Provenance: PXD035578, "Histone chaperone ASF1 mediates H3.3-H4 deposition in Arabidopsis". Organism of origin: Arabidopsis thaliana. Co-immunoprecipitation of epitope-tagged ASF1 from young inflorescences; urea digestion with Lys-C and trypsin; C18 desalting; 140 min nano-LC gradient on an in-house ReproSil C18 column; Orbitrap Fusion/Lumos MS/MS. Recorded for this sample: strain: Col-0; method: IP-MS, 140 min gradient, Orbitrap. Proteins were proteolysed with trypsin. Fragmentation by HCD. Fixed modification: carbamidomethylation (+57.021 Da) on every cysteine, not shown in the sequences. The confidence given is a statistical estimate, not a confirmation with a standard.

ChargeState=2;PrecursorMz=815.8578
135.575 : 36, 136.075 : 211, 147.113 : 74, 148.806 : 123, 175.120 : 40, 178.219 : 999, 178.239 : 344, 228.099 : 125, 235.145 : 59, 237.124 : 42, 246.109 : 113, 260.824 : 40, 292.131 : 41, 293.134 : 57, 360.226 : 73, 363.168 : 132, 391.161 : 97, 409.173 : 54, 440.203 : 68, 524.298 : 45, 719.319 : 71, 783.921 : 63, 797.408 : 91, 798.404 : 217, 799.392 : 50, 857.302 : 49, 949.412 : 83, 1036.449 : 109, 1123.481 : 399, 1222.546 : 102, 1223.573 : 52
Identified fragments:
147.113: y1
360.226: y3
719.319: y6
949.412: y8
1036.449: y9
1123.481: y10
1222.546: y11
246.109: b3
409.173: b4
228.099: b3-H2O
391.161: b4-H2O
136.075: imm(Y)
Top hit: SGTYVSSTEEDDNVK
Match probability: 99%
Formula: C66H103N17O31; Precursor error: +0.3 ppm; Explained intensity: 37%; Cleavages seen: 8 of 14; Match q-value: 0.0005